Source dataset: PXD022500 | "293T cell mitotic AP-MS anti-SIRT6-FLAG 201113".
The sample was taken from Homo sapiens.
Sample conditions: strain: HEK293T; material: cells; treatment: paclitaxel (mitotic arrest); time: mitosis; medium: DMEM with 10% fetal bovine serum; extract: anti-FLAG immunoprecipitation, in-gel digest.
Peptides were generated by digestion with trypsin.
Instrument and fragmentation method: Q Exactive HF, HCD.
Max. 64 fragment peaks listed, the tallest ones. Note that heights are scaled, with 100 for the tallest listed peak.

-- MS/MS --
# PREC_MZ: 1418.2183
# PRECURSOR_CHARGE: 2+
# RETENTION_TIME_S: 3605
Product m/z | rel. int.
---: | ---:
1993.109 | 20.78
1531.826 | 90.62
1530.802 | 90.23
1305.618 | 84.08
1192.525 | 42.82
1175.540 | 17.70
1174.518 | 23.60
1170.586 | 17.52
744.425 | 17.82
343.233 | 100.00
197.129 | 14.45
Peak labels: y3 +PVK at 343.233, y7 at 744.425, y14 at 1530.802, b11 at 1192.525, b12 +I at 1305.618, b11-H2O at 1174.518, PV internal at 197.129
Ranked matches:
1) LGDFDVSYASHIPVQFVTDQSSVPVK | 60%
Observed mass: 2834.422 Da